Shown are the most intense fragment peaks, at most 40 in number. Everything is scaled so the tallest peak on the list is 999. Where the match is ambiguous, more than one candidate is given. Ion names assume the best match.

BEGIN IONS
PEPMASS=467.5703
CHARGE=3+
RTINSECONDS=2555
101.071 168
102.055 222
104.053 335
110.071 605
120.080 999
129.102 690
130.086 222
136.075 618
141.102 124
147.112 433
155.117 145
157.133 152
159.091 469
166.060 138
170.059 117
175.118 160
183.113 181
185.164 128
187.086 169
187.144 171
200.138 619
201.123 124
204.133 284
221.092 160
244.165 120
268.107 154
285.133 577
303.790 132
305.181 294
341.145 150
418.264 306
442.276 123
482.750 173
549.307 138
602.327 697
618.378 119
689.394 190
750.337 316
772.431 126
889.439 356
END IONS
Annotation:
  101.071 Imm-Q
  104.053 Imm-M
  110.071 Imm-H
  120.080 Imm-F
  129.102 y1-H2O+
  130.086 y1-NH3+
  147.112 y1+
  200.138 a2+
  201.123 y4-NH3++
  204.133 y2+
  285.133 FH internal
  305.181 y3+
  341.145 PDQ internal
  418.264 y4+
  549.307 y5+
  889.439 y8+
Putative peptide: NLFHPDQMLTGK
Estimated confidence: secure
Modified residues: none
Calculated monoisotopic mass: 1399.6918 Da
Mass error: -2.0 ppm
Intensity explained: 55%
Bond coverage: 6 of 11
Protein: Tubulin alpha chain (LOC116300990, A0A6P8IGD7)
Location: 209-220
Observed mass: 1399.689 Da
Residues whose order the peaks leave open: N1-H4, P5-Q7

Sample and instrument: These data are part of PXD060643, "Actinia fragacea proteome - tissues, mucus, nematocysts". Sample origin: Actinia fragacea. Conditions of this sample: extract: SDT buffer protein extract, trypsin digest. Proteins were cut into peptides with trypsin. Instrument used: Q Exactive HF. Fragmentation used: HCD.